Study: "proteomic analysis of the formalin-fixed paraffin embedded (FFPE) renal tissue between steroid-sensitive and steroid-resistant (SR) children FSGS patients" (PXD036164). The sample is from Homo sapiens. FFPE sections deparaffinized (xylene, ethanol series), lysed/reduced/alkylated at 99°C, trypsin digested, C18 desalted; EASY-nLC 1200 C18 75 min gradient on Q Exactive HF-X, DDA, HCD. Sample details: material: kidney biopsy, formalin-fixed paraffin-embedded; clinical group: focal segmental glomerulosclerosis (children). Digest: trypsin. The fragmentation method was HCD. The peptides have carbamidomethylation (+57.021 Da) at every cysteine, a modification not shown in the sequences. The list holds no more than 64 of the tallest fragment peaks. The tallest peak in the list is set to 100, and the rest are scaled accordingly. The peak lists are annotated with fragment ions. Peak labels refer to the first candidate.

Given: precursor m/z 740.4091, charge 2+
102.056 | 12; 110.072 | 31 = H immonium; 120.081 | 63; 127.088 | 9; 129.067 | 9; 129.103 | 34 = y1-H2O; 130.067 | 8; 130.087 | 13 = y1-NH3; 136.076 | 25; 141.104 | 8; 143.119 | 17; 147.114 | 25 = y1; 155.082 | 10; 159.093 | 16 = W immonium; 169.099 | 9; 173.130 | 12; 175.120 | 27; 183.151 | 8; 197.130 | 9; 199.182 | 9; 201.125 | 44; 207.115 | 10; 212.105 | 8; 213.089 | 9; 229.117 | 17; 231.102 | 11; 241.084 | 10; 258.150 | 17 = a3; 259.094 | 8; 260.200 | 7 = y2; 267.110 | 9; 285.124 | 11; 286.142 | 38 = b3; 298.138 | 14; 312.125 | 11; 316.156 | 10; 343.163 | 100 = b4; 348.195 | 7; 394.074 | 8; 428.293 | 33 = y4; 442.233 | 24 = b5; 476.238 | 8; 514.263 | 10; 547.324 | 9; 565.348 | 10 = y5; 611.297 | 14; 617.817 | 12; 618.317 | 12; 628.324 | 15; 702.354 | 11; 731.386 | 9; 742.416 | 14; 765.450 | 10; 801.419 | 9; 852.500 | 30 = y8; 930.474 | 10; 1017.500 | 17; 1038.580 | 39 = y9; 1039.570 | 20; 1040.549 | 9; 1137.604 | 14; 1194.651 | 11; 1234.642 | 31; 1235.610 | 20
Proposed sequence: (+27.99)-GSLGVWSSIHPALK - 90%
Mods: formylation on the N-terminus | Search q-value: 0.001 | Order taken from the database: G1-L3, S7-I9, P11-A12